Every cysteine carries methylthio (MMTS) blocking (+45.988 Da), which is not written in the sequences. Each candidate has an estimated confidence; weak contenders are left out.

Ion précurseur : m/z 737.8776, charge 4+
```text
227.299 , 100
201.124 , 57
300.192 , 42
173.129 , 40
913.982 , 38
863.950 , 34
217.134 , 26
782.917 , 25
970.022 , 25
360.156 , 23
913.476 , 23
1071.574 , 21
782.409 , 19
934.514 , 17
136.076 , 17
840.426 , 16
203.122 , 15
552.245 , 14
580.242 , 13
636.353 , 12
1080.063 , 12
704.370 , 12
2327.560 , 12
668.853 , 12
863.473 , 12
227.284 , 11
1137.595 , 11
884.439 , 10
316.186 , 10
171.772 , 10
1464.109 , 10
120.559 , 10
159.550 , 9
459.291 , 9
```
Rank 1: SLVMPFDGYIVYGVAHQHAGGIGGALYR
Probability correct: 99%
Mods: none
Chemical formula: C136H202N36O36S
Monoisotopic mass: 2947.4803 Da
Precursor mass error: +0.3 ppm
Peak annotations: 201.124 -> b2, 300.192 -> b3, 173.129 -> a2, 913.982 -> y18 2+ M+1, 863.950 -> y17 2+, 782.917 -> y16 2+ M+1, 970.022 -> y19 2+, 360.156 -> int PFD, 913.476 -> y18 2+, 1071.574 -> y11, 782.409 -> y16 2+, 934.514 -> y10, 136.076 -> immonium Y, 580.242 -> int PFDGY, 636.353 -> y6, 1080.063 -> y21 2+, 704.370 -> y14 2+, 668.853 -> y13 2+, 863.473 -> y9, 1137.595 -> y22 2+

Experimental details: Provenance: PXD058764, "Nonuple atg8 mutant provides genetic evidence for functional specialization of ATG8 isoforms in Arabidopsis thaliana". The biological material was derived from Arabidopsis thaliana. The sample: strain: Col-0; material: seedlings, 7-day-old; extract: streptavidin pull-down of biotinylated proteins, on-bead trypsin digest. Enzyme: trypsin. Which instrument and fragmentation? Orbitrap Exploris 480 and HCD.